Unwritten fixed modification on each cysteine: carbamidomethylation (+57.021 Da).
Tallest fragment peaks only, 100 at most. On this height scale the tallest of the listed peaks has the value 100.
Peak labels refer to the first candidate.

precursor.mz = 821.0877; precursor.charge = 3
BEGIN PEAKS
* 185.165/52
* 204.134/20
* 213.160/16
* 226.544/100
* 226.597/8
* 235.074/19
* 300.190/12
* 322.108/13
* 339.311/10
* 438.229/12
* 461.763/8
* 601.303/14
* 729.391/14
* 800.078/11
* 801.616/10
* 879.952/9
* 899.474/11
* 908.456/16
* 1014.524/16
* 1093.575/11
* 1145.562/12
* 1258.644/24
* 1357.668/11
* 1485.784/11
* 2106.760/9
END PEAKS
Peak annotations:
- 204.134: y2
- 438.229: y4
- 601.303: y5
- 729.391: y6
- 1014.524: y9
- 1145.562: y10
- 1258.644: y11
- 1485.784: y13
- 213.160: b2
- 300.190: b3
- 185.165: a2
- 235.074: internal SM(ox)
- 322.108: internal SM(ox)S
Best hit: IVSM(ox)SLGGSGAQVLMDAVKYAYGK
Match confidence: probable
Modifications: oxidation on M4; Mass error: +0.8 ppm; Cleavages seen: 10 of 23; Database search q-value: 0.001; Protein: S8 family serine peptidase (NA23_05775, A0AAI8CLQ9); Organism: Fervidobacterium islandicum; Measured neutral mass: 2460.241 Da

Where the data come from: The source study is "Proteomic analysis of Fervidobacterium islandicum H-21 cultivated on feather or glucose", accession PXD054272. The analysed material came from Fervidobacterium islandicum. The sample: strain: H-21; genome: CP126499. Peptides were produced with trypsin as the protease. Instrument | Orbitrap Exploris 480.